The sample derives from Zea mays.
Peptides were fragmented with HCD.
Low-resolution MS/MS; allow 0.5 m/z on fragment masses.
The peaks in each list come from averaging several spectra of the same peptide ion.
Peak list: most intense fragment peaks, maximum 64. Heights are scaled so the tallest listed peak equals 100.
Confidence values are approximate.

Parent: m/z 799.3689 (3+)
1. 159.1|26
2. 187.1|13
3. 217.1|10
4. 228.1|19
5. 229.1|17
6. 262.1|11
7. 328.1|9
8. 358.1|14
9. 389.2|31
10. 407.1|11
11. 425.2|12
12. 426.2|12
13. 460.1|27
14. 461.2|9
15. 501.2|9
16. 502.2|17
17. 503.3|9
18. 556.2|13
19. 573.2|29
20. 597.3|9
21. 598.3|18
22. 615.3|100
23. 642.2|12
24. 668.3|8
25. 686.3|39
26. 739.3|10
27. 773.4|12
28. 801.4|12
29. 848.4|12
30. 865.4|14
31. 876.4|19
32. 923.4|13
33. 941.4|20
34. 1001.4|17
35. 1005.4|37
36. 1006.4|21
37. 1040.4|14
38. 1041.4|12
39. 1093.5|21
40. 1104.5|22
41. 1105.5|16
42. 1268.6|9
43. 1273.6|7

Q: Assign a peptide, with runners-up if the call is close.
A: NETDLISLDQYVENM[Oxidation]PENQK, 99%

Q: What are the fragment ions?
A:
- b3-17, 328.1
- y3, 389.2
- b4, 460.1
- b4 M+1, 461.2
- y4-17 or b9(2+), 501.2
- b5-17 or b10-18(2+), 556.2
- b5, 573.2
- y5-18, 597.3
- y5-17, 598.3
- y5, 615.3
- b6-18, 668.3
- b6, 686.3
- b7, 773.4
- y7, 876.4
- b9, 1001.4
- y8, 1005.4
- y8 M+1, 1006.4
- y9, 1104.5
- y9 M+1, 1105.5

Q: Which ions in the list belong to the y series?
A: y3, y5, y7, y8 and y9.

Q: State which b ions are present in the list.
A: b4, b5, b6, b7 and b9.

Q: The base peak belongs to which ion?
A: m/z 615.3 is assigned as y5, that is, the last 5 residues (PENQK), charge 1+.

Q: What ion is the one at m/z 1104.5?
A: The annotation at m/z 1104.5 is y9, which stands for the last 9 residues (VENMPENQK), charge 1+.